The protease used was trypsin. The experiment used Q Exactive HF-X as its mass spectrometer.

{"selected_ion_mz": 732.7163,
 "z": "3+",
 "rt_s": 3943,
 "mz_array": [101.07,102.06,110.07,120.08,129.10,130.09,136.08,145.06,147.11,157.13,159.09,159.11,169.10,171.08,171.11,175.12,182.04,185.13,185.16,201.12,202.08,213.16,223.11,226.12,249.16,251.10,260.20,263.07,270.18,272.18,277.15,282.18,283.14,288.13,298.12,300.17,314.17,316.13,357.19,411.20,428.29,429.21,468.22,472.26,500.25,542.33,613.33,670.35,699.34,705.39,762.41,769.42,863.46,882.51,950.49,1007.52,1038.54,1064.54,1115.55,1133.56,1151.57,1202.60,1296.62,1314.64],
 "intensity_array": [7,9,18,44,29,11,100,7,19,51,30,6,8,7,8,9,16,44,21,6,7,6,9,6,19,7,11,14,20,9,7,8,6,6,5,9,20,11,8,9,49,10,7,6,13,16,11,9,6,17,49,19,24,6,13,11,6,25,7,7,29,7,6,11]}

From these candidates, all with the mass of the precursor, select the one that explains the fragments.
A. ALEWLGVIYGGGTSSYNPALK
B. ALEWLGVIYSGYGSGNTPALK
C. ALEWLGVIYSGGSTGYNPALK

(C)

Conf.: 0.99
Peak identities: {"imm Y": 136.08, "a2+": 157.13, "y7+": 762.41, "y4+": 428.29, "b2+": 185.13, "imm W": 159.09, "y1-H2O+": 129.10, "y12+": 1151.57, "y11+": 1064.54, "y8+": 863.46, "int(VI-CO)": 185.16, "int(LGV)": 270.18, "b3+": 314.17, "y1+": 147.11, "b7+": 769.42, "int(IY-CO)": 249.16, "y6+": 705.39, "y5+": 542.33, "b4+": 500.25, "y9+": 950.49, "y2+": 260.20, "y10+": 1007.52, "y1-NH3+": 130.09, "y13+": 1314.64, "int(EW)": 316.13, "b5+": 613.33, "int(LEW)": 429.21, "b6+": 670.35, "int(YS-CO)": 223.11, "imm E": 102.06, "int(WL)": 300.17, "int(WL-CO)": 272.18, "int(LEW-H2O)": 411.20, "int(PA)": 169.10, "int(PAL)": 282.18, "int(LG)": 171.11, "int(WLG)": 357.19, "int(IY)": 277.15, "y12-H2O+": 1133.56, "int(YS)": 251.10, "int(SG)": 145.06, "int(SGG)": 202.08, "b8+": 882.51, "y13-H2O+": 1296.62, "int(VI)": 213.16, "int(EW-CO)": 288.13, "int(NPA)": 283.14, "a4+": 472.26, "int(EW-H2O)": 298.12}